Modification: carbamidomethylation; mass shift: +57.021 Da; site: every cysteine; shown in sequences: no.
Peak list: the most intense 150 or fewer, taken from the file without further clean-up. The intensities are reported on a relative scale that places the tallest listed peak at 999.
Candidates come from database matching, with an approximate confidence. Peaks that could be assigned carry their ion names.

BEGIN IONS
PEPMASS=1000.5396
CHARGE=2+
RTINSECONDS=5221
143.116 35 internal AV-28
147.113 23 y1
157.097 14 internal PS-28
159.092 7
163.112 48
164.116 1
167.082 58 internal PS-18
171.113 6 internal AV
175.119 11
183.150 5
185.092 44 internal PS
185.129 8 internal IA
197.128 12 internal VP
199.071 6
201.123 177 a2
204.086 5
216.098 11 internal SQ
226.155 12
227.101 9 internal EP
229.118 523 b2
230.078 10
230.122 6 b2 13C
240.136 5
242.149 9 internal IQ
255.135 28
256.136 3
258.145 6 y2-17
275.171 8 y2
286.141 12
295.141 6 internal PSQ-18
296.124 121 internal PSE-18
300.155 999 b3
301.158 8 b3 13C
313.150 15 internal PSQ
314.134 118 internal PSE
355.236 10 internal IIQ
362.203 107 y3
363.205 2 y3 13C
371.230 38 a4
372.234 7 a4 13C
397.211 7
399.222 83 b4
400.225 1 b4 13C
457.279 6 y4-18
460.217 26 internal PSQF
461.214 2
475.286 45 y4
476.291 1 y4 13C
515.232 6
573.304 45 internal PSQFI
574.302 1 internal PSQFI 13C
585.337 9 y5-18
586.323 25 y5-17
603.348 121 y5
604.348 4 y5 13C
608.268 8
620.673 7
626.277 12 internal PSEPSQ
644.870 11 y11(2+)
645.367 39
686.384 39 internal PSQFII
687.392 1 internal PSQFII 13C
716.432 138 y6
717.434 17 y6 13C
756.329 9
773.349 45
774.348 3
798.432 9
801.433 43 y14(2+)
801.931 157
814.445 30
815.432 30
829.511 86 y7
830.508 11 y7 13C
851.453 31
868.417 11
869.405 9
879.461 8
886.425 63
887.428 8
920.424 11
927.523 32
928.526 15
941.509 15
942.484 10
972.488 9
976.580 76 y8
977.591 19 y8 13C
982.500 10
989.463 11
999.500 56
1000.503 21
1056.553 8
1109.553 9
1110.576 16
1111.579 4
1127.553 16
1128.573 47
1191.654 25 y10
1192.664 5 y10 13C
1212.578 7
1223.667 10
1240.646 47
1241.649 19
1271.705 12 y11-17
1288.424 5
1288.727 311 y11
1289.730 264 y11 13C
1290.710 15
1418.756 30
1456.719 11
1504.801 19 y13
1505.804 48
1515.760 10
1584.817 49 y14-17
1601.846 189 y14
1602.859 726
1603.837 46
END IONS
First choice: DIAVPSEPSQFIIQISQK
Confidence: 0.99
Alternatives: none found
PTMs: none
Mass error: +1.0 ppm
Intensity explained: 68%
Cleavages seen: 14 of 17
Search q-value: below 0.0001
Source protein: Ras-GAP domain-containing protein (SMACR_02368, A0A8S8ZSU8)
Residues: 1860-1877
Observed mass: 1999.065 Da

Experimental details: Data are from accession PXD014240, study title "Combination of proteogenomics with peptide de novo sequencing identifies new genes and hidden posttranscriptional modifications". Sample origin: Sordaria macrospora. Recorded for this sample: strain: R19027 (wild type); genotype: wild type; genome: PRJNA391581; material: mycelium; time: 7 days; medium: BMM liquid medium; method: trypsin digestion, pH 8. enzyme=trypsin.